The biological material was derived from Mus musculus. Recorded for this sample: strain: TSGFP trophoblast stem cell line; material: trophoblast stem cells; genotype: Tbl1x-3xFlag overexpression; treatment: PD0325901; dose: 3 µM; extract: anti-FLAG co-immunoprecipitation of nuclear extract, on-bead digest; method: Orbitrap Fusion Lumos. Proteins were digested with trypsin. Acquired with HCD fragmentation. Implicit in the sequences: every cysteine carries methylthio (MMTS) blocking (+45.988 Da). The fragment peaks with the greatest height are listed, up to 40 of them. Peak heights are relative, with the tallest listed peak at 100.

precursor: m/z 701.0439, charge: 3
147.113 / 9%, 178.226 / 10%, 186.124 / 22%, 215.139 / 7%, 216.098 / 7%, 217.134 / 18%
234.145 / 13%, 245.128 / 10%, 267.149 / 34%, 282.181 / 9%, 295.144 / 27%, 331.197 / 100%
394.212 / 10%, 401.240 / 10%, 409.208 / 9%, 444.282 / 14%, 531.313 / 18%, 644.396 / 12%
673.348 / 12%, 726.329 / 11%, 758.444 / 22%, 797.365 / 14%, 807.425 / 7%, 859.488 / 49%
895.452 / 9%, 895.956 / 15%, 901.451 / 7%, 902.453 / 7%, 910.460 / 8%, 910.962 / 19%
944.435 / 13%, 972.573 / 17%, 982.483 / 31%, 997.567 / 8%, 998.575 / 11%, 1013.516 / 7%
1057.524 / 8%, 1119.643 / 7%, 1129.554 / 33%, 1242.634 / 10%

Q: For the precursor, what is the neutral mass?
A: 2100.110 Da, from (m/z − 1.00728) × 3.

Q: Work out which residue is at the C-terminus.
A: K, lysine.

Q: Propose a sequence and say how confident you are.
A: GKPPDVSTEAFLTNLSIPSK
P(correct): 99%

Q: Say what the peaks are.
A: 331.197 y3, 859.488 y8, 1129.554 b11, 982.483 b10, 758.444 y7, 186.124 b2, 531.313 y5, 972.573 y9, 444.282 y4, 234.145 y2, 644.396 y6, 1242.634 b12, 147.113 y1, 409.208 int PPDV, 215.139 int LT, 1119.643 y10, 216.098 int TN